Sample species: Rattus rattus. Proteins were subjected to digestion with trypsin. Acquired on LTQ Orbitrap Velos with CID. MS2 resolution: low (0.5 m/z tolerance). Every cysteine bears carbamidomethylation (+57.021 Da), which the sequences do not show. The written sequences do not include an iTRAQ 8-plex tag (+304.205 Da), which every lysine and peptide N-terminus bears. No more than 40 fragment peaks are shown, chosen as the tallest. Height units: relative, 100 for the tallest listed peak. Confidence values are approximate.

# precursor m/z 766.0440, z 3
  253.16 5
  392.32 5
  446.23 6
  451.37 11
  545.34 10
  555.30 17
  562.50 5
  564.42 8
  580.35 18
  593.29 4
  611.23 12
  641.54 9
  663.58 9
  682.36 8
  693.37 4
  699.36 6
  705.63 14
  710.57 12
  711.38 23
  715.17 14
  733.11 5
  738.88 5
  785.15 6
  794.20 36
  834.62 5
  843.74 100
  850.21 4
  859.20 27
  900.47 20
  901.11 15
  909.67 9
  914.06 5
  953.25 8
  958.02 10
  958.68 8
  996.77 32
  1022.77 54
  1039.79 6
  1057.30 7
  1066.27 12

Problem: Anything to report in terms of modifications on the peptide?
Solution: Yes. Present: oxidation on M8.

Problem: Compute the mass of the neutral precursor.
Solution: 2295.110 Da, i.e. (m/z − 1.00728) × 3.

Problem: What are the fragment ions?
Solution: 253.16 y2; 392.32 b1; 451.37 a2; 555.30 b5^2; 580.35 b3; 593.29 y5-18; 611.23 y5; 641.54 b7^2; 693.37 y6-17; 710.57 y6; 715.17 b8^2; 785.15 b10-18^2; 794.20 b10^2; 834.62 b11-18^2; 843.74 b11^2; 859.20 y13^2; 900.47 b12^2 or y14-18^2; 909.67 y14^2; 953.25 y15^2; 958.02 b13^2; 1022.77 b14^2; 1066.27 b15^2

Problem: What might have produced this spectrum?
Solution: SSTPKGDM(ox)SAVNDESF (prob. 99%)

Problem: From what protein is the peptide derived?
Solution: RING1 and YY1 binding protein (LOC120102351, A0ABK0M3Z6, Rattus norvegicus), residues 298 to 313 (other genes whose proteins hold it: 1).

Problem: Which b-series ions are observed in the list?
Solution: b1, b3, b5, b7, b8, b10, b11, b13, b14 and b15.

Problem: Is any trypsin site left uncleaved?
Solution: Missed cleavages: 1; C-terminal to K5.

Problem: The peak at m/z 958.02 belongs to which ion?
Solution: Peak at m/z 958.02, assigned b13^2: the first 13 residues (SSTPKGDMSAVND), charge 2+.